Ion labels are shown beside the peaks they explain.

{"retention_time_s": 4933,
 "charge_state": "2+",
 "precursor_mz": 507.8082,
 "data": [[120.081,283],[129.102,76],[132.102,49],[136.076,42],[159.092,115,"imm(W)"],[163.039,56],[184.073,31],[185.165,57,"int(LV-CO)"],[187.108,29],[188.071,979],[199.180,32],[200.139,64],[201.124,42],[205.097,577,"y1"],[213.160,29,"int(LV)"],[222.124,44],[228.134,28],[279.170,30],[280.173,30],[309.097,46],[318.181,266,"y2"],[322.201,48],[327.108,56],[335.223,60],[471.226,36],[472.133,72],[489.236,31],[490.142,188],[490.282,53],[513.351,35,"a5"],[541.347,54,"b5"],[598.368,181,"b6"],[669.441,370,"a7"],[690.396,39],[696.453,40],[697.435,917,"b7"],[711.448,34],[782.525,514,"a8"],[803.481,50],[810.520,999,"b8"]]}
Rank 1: TARLVGVLW, probability 99%
Modifications: none
Precursor mass error: -0.3 ppm
Matched intensity: 62%
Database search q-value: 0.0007
Protein match: TM2 domain-containing protein 1 (TM2D1, Q9BX74)
Precursor neutral mass: 1013.602 Da
Order not shown by the fragments: T1-V5

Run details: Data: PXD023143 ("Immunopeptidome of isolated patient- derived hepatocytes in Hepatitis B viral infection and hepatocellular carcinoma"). The sample material stems from Homo sapiens. Conditions of this sample: extract: HLA-I bound peptides (immunoprecipitation). The peptides under study were measured in the absence of a protease digestion step. For these measurements the instrument was Orbitrap Fusion Lumos and fragmentation was done by HCD.